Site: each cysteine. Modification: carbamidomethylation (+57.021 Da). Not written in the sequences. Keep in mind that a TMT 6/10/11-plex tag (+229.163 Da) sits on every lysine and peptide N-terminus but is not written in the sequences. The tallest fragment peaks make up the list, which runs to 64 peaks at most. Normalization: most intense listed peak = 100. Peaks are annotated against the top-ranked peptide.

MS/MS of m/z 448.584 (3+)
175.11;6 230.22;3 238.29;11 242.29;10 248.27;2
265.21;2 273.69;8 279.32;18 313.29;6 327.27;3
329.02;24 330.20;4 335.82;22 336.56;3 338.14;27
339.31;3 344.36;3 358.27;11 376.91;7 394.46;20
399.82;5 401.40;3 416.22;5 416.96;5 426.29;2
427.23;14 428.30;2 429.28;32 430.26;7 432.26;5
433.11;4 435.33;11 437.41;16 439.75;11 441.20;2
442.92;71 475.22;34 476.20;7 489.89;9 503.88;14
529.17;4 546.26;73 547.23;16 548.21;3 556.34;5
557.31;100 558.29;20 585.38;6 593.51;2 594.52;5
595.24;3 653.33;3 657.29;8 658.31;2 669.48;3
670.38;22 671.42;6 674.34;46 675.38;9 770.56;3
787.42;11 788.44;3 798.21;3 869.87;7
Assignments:
- 557.31: b4
- 546.26: y4
- 442.92: precursor-18^3+
- 674.34: y5
- 475.22: y3
- 429.28: b3
- 338.14: y2
- 670.38: b5
- 335.82: b5^2+
- 394.46: y6^2+
- 558.29: b4 isotope
- 279.32: b4^2+
- 547.23: y4 isotope
- 503.88: b8^2+
- 358.27: b2
- 787.42: y6
- 238.29: y3^2+
- 435.33: b7^2+
- 675.38: y5 isotope
- 657.29: y5-17
- 430.26: b3 isotope
- 476.20: y3 isotope
- 585.38: b9^2+
- 175.11: y1
- 671.42: b5 isotope
- 399.82: b6^2+
- 788.44: y6 isotope
- 658.31: y5-17 isotope
Potential peptides:
- GAAQLQAHYR (confidence 99%)
Modifications: only the fixed ones
Matched intensity: 76%
Bonds covered: 8 of 9
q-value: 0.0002
From protein: Linear gramicidin synthase subunit C (PAPYR_2616, A0ABQ8UQN4)
Neutral mass: 1342.730 Da
Residues the ladder does not order: G1-A2

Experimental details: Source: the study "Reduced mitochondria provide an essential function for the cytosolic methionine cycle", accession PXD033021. Origin (species): Paratrimastix pyriformis. Recorded for this sample: material: cells; tmt channels: differential centrifugation subcellular fractions (LOPIT). Digestion of the proteins employed trypsin. Measured on Orbitrap Fusion (CID). Fragment tolerance: 0.5 m/z.